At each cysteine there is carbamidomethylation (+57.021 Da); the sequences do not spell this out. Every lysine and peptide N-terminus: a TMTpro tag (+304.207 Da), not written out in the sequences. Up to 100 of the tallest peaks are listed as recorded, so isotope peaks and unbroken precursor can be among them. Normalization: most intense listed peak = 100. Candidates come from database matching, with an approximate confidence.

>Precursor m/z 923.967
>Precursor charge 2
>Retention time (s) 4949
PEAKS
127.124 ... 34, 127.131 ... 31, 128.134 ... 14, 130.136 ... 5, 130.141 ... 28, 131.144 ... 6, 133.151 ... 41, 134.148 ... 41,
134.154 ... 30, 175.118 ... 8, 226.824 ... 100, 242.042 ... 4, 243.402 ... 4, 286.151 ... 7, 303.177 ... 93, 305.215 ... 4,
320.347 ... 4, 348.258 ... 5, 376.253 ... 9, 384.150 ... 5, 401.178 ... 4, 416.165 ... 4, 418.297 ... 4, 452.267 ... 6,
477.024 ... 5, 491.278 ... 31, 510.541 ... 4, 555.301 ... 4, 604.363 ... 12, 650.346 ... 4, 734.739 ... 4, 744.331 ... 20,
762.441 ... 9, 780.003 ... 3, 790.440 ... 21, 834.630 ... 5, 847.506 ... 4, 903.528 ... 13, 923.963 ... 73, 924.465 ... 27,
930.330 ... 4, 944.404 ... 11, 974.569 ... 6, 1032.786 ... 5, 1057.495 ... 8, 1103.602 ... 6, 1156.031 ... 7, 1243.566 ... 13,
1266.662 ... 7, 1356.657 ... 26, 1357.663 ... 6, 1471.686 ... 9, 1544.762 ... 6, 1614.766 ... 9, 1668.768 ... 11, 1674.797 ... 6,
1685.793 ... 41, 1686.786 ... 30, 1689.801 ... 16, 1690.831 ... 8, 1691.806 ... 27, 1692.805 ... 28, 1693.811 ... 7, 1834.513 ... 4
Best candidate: ADLWLAEYYDQR
Probability: 99%
Molecular formula: C79[13C]7H124N18[15N]2O25
Intensity explained: 63%
Bond coverage: 10 of 11
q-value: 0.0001
Observed mass: 1845.919 Da
Residues the ladder does not order: Y9-D10
Marked peaks:
  175.12 y_1
  303.18 y_2
  744.33 y_5
  944.40 y_7
  1057.50 y_8
  1243.57 y_9
  1356.66 y_10
  1471.69 y_11
  376.25 b_1
  491.28 b_2
  604.36 b_3
  790.44 b_4
  903.53 b_5
  974.57 b_6
  1103.60 b_7
  1266.66 b_8
  1544.76 b_10
  286.15 y_2-NH3
  401.18 y_3-NH3
  348.26 a_1
  923.96 parent 2+
  305.22 cleaved tag
  127.12 reporter ion
  127.13 reporter ion
  128.13 reporter ion
  130.14 reporter ion
  130.14 reporter ion
  131.14 reporter ion
  133.15 reporter ion
  134.15 reporter ion
  134.15 reporter ion
  924.47 parent 2+ M+1
  1357.66 y_10 M+1

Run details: Proteolysis: trypsin. Tandem mass spectra were obtained on Orbitrap Fusion Lumos.